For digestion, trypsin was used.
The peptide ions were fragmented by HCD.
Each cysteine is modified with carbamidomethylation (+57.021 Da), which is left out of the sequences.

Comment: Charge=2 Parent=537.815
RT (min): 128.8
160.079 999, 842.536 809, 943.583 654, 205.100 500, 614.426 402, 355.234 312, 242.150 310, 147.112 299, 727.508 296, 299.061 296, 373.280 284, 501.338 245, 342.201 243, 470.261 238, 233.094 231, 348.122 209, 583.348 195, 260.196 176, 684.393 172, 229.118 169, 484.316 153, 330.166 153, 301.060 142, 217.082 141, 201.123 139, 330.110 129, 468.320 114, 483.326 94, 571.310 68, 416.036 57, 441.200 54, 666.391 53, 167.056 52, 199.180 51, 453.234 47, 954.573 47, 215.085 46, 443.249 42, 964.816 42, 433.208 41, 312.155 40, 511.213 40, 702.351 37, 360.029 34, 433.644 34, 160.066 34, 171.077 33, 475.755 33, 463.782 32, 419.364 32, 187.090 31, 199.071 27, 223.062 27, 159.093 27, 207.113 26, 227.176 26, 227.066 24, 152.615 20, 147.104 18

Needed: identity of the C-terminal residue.
It is lysine (K).

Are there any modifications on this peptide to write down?
No, there is none to report.

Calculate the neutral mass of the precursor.
With 1.00728 as the proton mass, (m/z − 1.00728) × 2 = 1073.615 Da.

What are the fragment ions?
y1+ = 147.112, TD-H2O internal = 199.071, LL-CO internal = 199.180, DL-CO internal = 201.123, a2+ = 205.100, b2-H2O+ = 215.085, TD internal = 217.082, LL internal = 227.176, DL internal = 229.118, b2+ = 233.094, LQ internal = 242.150, y2+ = 260.196, TDL-H2O internal = 312.155, b3-H2O+ = 330.110, TDL internal = 330.166, DLL internal = 342.201, b3+ = 348.122, LLQ internal = 355.234, y3+ = 373.280, TDLL internal = 443.249, y8-NH3++ = 463.782, LLQL internal = 468.320, DLLQ internal = 470.261, y4-H2O+ = 483.326, y4-NH3+ = 484.316, y4+ = 501.338, y5+ = 614.426, b6+ = 702.351, y6+ = 727.508, y7+ = 842.536, y8+ = 943.583

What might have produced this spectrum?
1. MTDLLQLLK (prob. 99%)

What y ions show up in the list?
y1, y2, y3, y4, y5, y6, y7 and y8.